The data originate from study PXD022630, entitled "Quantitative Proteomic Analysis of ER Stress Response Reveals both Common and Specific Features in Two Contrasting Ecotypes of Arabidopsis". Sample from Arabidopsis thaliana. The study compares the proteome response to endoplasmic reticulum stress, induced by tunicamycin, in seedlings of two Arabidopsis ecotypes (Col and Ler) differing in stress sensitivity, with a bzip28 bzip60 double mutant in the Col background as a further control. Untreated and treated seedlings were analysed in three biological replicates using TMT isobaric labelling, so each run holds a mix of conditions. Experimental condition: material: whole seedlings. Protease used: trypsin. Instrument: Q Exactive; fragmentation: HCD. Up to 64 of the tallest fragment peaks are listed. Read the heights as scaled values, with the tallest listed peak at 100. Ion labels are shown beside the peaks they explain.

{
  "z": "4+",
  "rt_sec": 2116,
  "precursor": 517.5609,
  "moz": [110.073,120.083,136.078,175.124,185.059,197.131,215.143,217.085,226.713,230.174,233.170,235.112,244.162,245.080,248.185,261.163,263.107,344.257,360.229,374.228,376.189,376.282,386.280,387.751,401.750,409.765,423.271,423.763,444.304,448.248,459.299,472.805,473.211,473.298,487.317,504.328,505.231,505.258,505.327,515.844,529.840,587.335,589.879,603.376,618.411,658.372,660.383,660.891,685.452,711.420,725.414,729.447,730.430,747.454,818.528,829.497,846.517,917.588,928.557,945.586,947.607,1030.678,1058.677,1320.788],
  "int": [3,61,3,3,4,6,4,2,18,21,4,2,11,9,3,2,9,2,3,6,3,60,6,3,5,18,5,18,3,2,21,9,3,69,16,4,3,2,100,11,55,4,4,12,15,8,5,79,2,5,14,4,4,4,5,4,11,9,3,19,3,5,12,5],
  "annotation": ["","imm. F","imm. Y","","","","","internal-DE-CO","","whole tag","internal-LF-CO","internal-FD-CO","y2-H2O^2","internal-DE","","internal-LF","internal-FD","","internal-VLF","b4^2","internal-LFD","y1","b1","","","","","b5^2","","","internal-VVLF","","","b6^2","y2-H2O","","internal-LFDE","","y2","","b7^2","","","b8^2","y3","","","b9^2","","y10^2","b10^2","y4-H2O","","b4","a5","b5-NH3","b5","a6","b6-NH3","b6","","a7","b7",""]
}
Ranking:
* (tmt)-RPYTVVLFDEIEK(tmt) (prob. 0.95)
Mods: a TMT 6/10/11-plex tag on the N-terminus and a TMT 6/10/11-plex tag on K13; Elemental formula: C91[13C]8H157N19[15N]2O26; Theoretical neutral mass: 2066.1818 Da; Precursor mass error: +15.8 ppm; Explained intensity: 83%; Backbone bonds with an ion: 11 of 12; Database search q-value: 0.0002; Species: Arabidopsis thaliana; Neutral mass: 2066.214 Da; Order not fixed by the main ion series: P2-Y3